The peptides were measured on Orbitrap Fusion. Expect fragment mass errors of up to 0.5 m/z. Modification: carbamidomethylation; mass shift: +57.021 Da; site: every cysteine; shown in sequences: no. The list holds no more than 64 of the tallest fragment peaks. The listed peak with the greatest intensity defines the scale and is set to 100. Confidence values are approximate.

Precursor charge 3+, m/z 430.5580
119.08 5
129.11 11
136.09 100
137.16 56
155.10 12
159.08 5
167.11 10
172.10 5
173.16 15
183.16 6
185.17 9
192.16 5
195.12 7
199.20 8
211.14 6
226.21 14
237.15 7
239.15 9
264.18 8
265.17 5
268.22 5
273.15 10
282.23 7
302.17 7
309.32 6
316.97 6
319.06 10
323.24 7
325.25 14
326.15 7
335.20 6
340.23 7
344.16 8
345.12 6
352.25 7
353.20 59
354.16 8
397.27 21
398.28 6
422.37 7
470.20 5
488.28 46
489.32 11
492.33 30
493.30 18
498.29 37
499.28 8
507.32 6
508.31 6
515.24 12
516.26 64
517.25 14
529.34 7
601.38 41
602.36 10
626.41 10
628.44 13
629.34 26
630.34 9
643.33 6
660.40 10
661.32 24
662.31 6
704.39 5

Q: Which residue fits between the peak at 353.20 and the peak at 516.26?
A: The spacing of 163.06 matches tyrosine (Y), whose residue mass is 163.06.

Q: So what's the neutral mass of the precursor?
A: That works out to 1288.652 Da: (m/z − 1.00728) × 3.

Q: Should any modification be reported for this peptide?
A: Yes, the following: a heavy SILAC label on R1 and a heavy SILAC label on K11.

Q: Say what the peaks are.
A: y1 +K[Label:13C(6)15N(2)] at 155.10, y2 +A at 226.21, y3 +N at 340.23, y4 +G at 397.27, y4++ at 199.20, y5 +T at 498.29, y6 +Y at 661.32, b3 +R[Label:13C(6)15N(4)]GE at 353.20, b4 +Y at 516.26, b5 +I at 629.34, y3-NH3 at 323.24, y6-H2O at 643.33, b3-H2O at 335.20, a3 at 325.25, a4 at 488.28, imm(Y) at 136.09, b3 M+1 at 354.16, y4 M+1 at 398.28, y5 M+1 at 499.28, b4 M+1 at 517.25, b5 M+1 at 630.34, y6 M+1 at 662.31

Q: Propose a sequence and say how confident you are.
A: R[Label:13C(6)15N(4)]GEYIYTGNAK[Label:13C(6)15N(2)] (prob. 0.99)